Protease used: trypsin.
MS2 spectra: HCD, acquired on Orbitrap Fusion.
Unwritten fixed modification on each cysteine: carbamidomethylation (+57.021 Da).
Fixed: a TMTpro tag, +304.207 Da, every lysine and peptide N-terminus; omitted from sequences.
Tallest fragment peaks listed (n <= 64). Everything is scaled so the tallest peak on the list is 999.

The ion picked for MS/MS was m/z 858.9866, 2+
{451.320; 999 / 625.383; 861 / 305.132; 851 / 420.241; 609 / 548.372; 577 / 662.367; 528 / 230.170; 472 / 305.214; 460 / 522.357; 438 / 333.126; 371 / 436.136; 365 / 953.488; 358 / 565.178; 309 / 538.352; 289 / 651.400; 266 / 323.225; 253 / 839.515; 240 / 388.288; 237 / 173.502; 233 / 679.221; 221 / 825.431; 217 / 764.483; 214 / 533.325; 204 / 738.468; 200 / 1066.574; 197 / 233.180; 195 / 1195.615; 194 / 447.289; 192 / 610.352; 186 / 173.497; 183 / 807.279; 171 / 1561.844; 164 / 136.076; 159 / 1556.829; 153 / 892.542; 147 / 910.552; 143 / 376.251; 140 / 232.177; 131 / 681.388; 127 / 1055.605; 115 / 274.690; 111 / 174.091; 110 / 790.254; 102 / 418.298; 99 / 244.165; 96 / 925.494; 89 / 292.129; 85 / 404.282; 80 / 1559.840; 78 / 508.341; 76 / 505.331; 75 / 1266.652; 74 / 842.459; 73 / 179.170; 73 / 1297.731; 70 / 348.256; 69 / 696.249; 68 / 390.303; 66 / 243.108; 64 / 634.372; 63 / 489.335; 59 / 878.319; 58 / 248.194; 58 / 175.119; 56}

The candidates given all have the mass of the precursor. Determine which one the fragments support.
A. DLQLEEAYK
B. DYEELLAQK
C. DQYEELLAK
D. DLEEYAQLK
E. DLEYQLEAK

E
Compare the matched b and y ions: 5 for A, 4 for B, 6 for C, 7 for D and 15 for E.

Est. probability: 0.99
Annotation:
136.076 → Y immonium
305.214 → tag ion
420.241 → b1
451.320 → y1
505.331 → a2
522.357 → y2
533.325 → b2
634.372 → a3
651.400 → y3
662.367 → b3
764.483 → y4
825.431 → b4
892.542 → y5
925.494 → a5
953.488 → b5
1055.605 → y6
1066.574 → b6
1195.615 → b7
1266.652 → b8
1297.731 → y8